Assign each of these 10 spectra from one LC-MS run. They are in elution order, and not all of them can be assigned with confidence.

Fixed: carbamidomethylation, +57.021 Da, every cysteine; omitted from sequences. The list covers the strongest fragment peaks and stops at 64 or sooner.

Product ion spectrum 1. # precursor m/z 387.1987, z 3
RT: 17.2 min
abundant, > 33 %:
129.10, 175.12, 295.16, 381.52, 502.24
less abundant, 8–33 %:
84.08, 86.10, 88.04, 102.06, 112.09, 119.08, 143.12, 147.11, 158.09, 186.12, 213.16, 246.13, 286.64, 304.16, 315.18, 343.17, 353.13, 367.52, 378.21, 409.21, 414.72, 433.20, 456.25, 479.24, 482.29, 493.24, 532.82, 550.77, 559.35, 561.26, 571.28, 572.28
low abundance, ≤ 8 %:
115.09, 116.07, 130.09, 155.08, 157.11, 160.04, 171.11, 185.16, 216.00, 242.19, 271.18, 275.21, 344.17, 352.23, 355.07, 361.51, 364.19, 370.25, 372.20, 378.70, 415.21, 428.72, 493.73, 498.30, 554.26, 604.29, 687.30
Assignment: RGELDREER, probability 0.99
Matched intensity: 55%
Precursor neutral mass: 1158.574 Da
Order not fixed by the main ion series: G2-E3
Peak labels: 175.12 -> y1+ | 295.16 -> y4++ | 502.24 -> y8++ | 381.52 -> precursor-NH3+++ | 343.17 -> b3+ | 304.16 -> y2+ | 86.10 -> imm L/I | 571.28 -> b5+ | 409.21 -> y6++ | 112.09 -> imm R-NH3 | 315.18 -> a3+ | 493.24 -> b8++ | 433.20 -> y3+ | 572.28 -> y4-NH3+ | 158.09 -> y1-NH3+ | 456.25 -> b4+ | 286.64 -> y4-NH3++ | 102.06 -> imm E | 88.04 -> imm D | 493.73 -> y8-NH3++ | 364.19 -> b6++ | 428.72 -> b7++ | 157.11 -> y1-H2O+ | 687.30 -> y5-NH3+ | 554.26 -> b5-NH3+

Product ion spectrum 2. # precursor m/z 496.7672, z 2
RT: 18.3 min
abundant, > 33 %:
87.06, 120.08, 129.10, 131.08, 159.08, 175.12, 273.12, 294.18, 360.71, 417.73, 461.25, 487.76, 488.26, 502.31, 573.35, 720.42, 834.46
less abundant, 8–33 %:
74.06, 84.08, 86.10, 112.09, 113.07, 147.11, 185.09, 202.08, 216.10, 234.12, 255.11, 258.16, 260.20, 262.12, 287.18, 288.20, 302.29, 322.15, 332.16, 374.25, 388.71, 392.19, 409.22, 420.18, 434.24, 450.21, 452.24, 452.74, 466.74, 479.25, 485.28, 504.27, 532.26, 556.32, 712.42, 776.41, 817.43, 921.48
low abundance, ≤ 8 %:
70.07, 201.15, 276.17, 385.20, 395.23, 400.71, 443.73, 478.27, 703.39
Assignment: ASNFAQGK[Methyl]R, probability 0.99
Matched intensity: 71%
Precursor neutral mass: 991.520 Da
Order not fixed by the main ion series: G7-K8
Peak labels: 461.25 -> y8++ | 573.35 -> y5+ | 417.73 -> y7++ | 87.06 -> imm N | 175.12 -> y1+ | 131.08 -> a2+ | 159.08 -> b2+ | 502.31 -> y4+ | 720.42 -> y6+ | 488.26 -> precursor-NH3++ | 360.71 -> y6++ | 120.08 -> imm F | 834.46 -> y7+ | 273.12 -> b3+ | 487.76 -> precursor-H2O++ | 374.25 -> y3+ | 234.12 -> int. NF-CO | 452.24 -> y8-H2O++ | 392.19 -> a4+ | 255.11 -> b3-H2O+ | 420.18 -> b4+ | 202.08 -> int. SN | 452.74 -> y8-NH3++ | 409.22 -> y7-NH3++ | 287.18 -> y5++ | 112.09 -> imm R-NH3 | 262.12 -> int. NF | 485.28 -> y4-NH3+ | 556.32 -> y5-NH3+ | 817.43 -> y7-NH3+ | 921.48 -> y8+ | 703.39 -> y6-NH3+ | 400.71 -> b8-H2O++

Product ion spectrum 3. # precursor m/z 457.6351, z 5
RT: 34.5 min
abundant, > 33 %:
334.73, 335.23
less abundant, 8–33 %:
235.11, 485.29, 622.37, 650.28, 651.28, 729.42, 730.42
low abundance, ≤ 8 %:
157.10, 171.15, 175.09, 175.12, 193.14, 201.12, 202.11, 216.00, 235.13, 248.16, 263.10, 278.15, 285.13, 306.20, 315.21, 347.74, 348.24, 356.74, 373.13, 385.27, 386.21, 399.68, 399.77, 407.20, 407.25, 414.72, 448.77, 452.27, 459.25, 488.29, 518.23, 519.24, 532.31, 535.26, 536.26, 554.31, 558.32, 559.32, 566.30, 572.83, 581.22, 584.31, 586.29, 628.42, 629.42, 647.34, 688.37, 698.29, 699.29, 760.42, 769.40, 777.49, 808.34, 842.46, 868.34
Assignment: KAGEPTYTDVDHKGGGIVHFR, probability 0.90
Matched intensity: 6%
Precursor neutral mass: 2283.139 Da
Order not fixed by the main ion series: K1-E4, P5-T6, T8-D11, H12-K13, G14-I17, H19-F20
Peak labels: 175.12 -> y1+ | 386.21 -> b4+ | 842.46 -> y8+ | 459.25 -> y3+ | 566.30 -> b6-H2O+ | 584.31 -> b6+ | 554.31 -> y10++ | 769.40 -> y14++ | 558.32 -> y4+

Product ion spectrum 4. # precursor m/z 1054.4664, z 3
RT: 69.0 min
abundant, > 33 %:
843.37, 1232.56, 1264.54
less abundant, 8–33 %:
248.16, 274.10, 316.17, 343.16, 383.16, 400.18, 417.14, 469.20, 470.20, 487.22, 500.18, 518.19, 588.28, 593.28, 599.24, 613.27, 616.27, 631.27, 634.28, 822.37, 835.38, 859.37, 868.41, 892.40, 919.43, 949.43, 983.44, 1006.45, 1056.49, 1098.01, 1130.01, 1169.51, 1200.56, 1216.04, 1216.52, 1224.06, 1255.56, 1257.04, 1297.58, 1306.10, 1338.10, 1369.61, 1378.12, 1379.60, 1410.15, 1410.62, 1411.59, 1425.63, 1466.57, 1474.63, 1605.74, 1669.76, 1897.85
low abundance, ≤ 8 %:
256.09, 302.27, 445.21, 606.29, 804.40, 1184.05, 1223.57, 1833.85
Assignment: NVEGSFPGDM[Oxidation]TIGGNPFGAQWDKM[Oxidation]SEETK, probability 0.99
Matched intensity: 53%
Precursor neutral mass: 3160.377 Da
Order not fixed by the main ion series: N1-V2, G8-D9, T11-I12, P16-F17, G18-A19, K23-M24, S25-E27, T28-K29
Peak labels: 1264.54 -> b12+ | 343.16 -> b3+ | 1669.76 -> y14+ | 469.20 -> b5-H2O+ | 616.27 -> b6-H2O+ | 949.43 -> y17++ | 868.41 -> y7+ | 487.22 -> b5+ | 835.38 -> y14++ | 1474.63 -> y27++ | 1169.51 -> y9+ | 1897.85 -> y17+ | 634.28 -> b6+ | 1425.63 -> y12+ | 400.18 -> b4+ | 1130.01 -> y20++ | 1098.01 -> y20-CH4SO++ | 892.40 -> y15++ | 248.16 -> y2+ | 1255.56 -> y23-H2O++ | 1216.04 -> y22++ | 1338.10 -> y24++ | 1306.10 -> y24-CH4SO++ | 1056.49 -> y19++ | 1297.58 -> y10+ | 983.44 -> y8+ | 274.10 -> int. EGS | 593.28 -> y5+ | 518.19 -> int. PGDM[Oxidation]T | 383.16 -> b4-NH3+ | 256.09 -> int. EGS-H2O | 1833.85 -> y17-CH4SO+ | 606.29 -> a6+

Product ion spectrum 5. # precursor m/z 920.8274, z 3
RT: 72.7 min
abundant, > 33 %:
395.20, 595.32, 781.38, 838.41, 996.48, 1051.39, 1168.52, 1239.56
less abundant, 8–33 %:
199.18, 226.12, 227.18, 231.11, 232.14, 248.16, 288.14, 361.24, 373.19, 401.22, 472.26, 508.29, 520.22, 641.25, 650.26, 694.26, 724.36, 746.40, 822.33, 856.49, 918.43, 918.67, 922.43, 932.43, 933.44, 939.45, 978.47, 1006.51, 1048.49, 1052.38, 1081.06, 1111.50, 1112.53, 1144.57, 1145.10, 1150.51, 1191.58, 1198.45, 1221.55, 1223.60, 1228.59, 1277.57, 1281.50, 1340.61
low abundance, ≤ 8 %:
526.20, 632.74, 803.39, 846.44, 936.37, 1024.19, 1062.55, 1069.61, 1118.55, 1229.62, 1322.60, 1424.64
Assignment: GMVLAKPGTITPHNTFESELYILTK, probability 0.90
Matched intensity: 11%
Precursor neutral mass: 2759.460 Da
Order not fixed by the main ion series: G1-V3, P7-T11, P12-L20, Y21-I22, T24-K25
Peak labels: 288.14 -> b3+ | 1081.06 -> y19++ | 401.22 -> b4+ | 248.16 -> y2+ | 472.26 -> b5+ | 1145.10 -> y20++ | 361.24 -> y3+ | 1069.61 -> b11+ | 1062.55 -> b20++ | 846.44 -> y14++

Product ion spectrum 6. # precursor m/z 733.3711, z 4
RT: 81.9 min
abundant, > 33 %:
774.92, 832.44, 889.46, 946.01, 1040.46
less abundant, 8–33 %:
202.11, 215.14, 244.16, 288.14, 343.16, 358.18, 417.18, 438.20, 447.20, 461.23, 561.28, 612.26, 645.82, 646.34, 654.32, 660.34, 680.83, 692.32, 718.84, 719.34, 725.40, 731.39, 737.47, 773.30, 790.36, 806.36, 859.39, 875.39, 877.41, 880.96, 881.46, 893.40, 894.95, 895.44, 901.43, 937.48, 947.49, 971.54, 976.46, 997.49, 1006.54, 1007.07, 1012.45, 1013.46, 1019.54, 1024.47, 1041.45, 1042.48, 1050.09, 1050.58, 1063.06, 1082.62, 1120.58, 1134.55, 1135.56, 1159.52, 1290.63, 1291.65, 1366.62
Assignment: RGM[Oxidation]SIMNSFINDVFERVAGESGKLTR, probability 0.85; or RGMSIM[Oxidation]NSFINDVFERVAGESGKLTR, probability 0.05
Matched intensity: 41%
Precursor neutral mass: 2929.455 Da
Order not fixed by the main ion series: R1-I5, D12-V13, F14-R26
Peak labels, assuming the first: 889.46 -> y16++ | 946.01 -> y17++ | 1040.46 -> b9+ | 832.44 -> y15++ | 893.40 -> b8+ | 725.40 -> y13++ | 692.32 -> b6+ | 561.28 -> b5+ | 447.20 -> b8++ | 875.39 -> b8-H2O+ | 1019.54 -> y18++ | 343.16 -> int. IND | 438.20 -> b8-H2O++ | 1063.06 -> y19++ | 215.14 -> int. LT | 937.48 -> y17-NH3++ | 806.36 -> b7+ | 976.46 -> b9-CH4SO+

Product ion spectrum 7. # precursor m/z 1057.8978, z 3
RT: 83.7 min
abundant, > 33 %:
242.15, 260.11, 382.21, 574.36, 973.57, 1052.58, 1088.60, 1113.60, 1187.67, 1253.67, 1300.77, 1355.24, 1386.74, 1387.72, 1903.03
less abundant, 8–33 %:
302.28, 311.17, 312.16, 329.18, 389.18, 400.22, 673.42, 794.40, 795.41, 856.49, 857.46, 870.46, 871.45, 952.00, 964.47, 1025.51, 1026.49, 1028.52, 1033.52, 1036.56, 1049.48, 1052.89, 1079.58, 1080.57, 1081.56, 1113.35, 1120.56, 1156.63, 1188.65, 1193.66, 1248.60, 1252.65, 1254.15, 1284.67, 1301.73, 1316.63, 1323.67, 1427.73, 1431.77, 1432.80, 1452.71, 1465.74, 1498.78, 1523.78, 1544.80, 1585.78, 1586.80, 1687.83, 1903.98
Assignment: QLSAPGLTSASKQPGGM[Oxidation]LMLVDNSVVGSIIGK, probability 0.70; or QLSAPGLTSASKQPGGMLM[Oxidation]LVDNSVVGSIIGK, probability 0.20
Precursor neutral mass: 3170.672 Da
Peak labels, assuming the first: 1386.74 -> y28++ | 242.15 -> b2+ | 382.21 -> b4-H2O+ | 1088.60 -> y11+ | 973.57 -> y10+ | 1187.67 -> y12+ | 1903.03 -> y19+ | 1300.77 -> y13+ | 574.36 -> y6+ | 1252.65 -> b13-NH3+ | 952.00 -> y19++ | 400.22 -> b4+ | 1033.52 -> b21-H2O++ | 1465.74 -> y30++ | 673.42 -> y7+ | 311.17 -> b3-H2O+ | 329.18 -> b3+ | 1431.77 -> y14+ | 312.16 -> b3-NH3+

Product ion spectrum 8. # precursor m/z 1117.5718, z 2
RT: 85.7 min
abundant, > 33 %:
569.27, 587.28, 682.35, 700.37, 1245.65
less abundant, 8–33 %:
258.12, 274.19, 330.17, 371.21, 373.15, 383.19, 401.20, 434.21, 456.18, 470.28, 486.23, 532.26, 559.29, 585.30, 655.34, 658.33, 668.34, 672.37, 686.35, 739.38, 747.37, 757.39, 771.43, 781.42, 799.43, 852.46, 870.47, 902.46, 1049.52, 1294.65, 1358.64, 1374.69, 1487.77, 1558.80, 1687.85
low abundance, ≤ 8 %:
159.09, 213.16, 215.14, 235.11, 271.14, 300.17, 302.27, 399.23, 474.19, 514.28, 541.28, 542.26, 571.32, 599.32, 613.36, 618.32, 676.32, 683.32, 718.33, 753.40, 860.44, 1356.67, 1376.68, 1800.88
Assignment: YAAQLEALEPVFPVSETDVR, probability 0.99
Matched intensity: 29%
Precursor neutral mass: 2233.129 Da
Order not fixed by the main ion series: Y1-A2, A3-Q4, P10-V11, P13-D18, V19-R20
Peak labels: 1245.65 -> y11+ | 1374.69 -> y12+ | 902.46 -> y8+ | 1558.80 -> y14+ | 371.21 -> y3-H2O+ | 274.19 -> y2+ | 1487.77 -> y13+ | 1687.85 -> y15+ | 1049.52 -> y9+ | 747.37 -> b7+ | 434.21 -> b4+ | 658.33 -> b6-H2O+ | 860.44 -> b8+ | 235.11 -> b2+ | 676.32 -> b6+ | 1356.67 -> y12-H2O+ | 271.14 -> int. AAQ

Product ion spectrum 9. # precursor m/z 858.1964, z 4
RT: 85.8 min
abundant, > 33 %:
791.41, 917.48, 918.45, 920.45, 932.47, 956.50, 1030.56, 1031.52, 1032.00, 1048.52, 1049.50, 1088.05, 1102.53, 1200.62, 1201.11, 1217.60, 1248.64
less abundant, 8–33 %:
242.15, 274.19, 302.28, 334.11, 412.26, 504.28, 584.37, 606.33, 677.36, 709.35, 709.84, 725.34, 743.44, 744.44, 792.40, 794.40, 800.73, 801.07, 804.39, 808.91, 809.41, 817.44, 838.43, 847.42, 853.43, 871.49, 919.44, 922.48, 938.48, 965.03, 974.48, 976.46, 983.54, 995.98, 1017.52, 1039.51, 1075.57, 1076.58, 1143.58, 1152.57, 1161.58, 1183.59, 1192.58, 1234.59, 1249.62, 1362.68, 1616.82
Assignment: TKQLIDAM[Oxidation]LPQLADEATTQKWVDEAIASAGAK, probability 0.90
Matched intensity: 39%
Precursor neutral mass: 3428.756 Da
Order not fixed by the main ion series: T1-I5, D6-M8, P10-Q11, L12-A13, E15-A16, T17-K20, E24-I26, A27-K32
Peak labels: 1031.52 -> y11+ | 1201.11 -> y23++ 13C | 1200.62 -> y23++ | 1030.56 -> b9+ | 932.47 -> y10+ | 1248.64 -> y24-NH3++ | 1088.05 -> y21++ | 917.48 -> b8+ | 1217.60 -> y12+ | 504.28 -> y6+ | 995.98 -> y19++ | 938.48 -> y18++ | 838.43 -> y16++ | 800.73 -> y23+++ | 584.37 -> b5+ | 817.44 -> y9+ | 1143.58 -> y22-NH3++ | 334.11 -> int. DAM[Oxidation] | 1362.68 -> b24-H2O++

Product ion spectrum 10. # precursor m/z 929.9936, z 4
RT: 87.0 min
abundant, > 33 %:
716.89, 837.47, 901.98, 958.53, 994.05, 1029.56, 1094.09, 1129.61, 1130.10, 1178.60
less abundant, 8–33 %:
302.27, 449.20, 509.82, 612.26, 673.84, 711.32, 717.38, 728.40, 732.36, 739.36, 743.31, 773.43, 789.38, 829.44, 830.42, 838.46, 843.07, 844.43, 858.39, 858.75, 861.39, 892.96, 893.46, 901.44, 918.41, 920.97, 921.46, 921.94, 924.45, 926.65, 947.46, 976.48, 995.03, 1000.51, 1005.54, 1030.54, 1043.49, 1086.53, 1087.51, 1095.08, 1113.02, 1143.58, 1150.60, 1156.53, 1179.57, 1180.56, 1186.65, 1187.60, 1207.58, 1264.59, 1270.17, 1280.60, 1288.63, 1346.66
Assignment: SKGWGLVTYADPAIAEAAIEQLNNADLGGRPIHIR, probability 0.90
Matched intensity: 47%
Precursor neutral mass: 3715.945 Da
Order not fixed by the main ion series: S1-V7, Y9-D11, P12-A13, N23-D26, L27-R35
Peak labels: 901.98 -> y16++ | 958.53 -> y17++ | 1129.61 -> y21++ | 994.05 -> y18++ | 837.47 -> y15++ | 1029.56 -> y19++ | 1094.09 -> y20++ | 716.89 -> y13++ | 1178.60 -> b11+ | 1346.66 -> b13+ | 893.46 -> y16-NH3++ | 673.84 -> b13++ | 830.42 -> b16++ | 773.43 -> y14++ | 829.44 -> b8+ | 509.82 -> y9++ | 1270.17 -> y24++ | 892.96 -> b18-NH3++ | 728.40 -> b7+

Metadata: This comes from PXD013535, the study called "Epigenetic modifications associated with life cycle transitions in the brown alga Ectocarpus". The sample comes from Ectocarpus siliculosus. Sample details: strain: Ec32; material: histones from isolated nuclei; extract: acid-extracted histones, SDS-PAGE gel band, protease digest. Cleavage enzyme: trypsin. Precursors were fragmented using HCD; instrument: Q Exactive HF-X.